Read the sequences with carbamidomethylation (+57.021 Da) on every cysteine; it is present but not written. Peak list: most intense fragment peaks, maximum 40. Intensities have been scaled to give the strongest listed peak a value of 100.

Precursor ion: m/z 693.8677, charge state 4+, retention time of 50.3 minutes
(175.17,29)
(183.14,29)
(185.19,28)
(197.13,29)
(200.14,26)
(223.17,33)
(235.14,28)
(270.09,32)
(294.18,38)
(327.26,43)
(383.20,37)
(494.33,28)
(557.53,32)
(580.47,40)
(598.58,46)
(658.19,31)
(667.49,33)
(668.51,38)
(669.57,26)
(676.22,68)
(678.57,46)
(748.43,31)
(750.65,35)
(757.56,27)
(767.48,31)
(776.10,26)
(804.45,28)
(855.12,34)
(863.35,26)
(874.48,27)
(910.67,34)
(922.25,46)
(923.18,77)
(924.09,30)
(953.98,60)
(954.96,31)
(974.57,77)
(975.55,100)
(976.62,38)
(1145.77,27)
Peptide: KLLGQQVVSPVKWEQTM[Oxidation]HSIYER (strong)
Mass error: -0.4 ppm
Bond coverage: 9 of 22
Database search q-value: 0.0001
Order not shown by the fragments: K1-Q6, P10-K12, W13-M17, I20-E22
Peak identities:
(175.17,29) = y1
(183.14,29) = ?
(185.19,28) = ?
(197.13,29) = ?
(200.14,26) = ?
(223.17,33) = ?
(235.14,28) = ?
(270.09,32) = ?
(294.18,38) = ?
(327.26,43) = ?
(383.20,37) = ?
(494.33,28) = ?
(557.53,32) = ?
(580.47,40) = y4
(598.58,46) = ?
(658.19,31) = ?
(667.49,33) = y5
(668.51,38) = b6
(669.57,26) = ?
(676.22,68) = ?
(678.57,46) = ?
(748.43,31) = y11++
(750.65,35) = ?
(757.56,27) = ?
(767.48,31) = b7
(776.10,26) = ?
(804.45,28) = y6
(855.12,34) = ?
(863.35,26) = ?
(874.48,27) = ?
(910.67,34) = y14++
(922.25,46) = ?
(923.18,77) = ?
(924.09,30) = ?
(953.98,60) = y15++
(954.96,31) = ?
(974.57,77) = ?
(975.55,100) = ?
(976.62,38) = ?
(1145.77,27) = ?

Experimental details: The specimen is from Mus musculus. The protein sample was treated with trypsin for digestion. Low-resolution MS/MS; allow 0.5 m/z on fragment masses.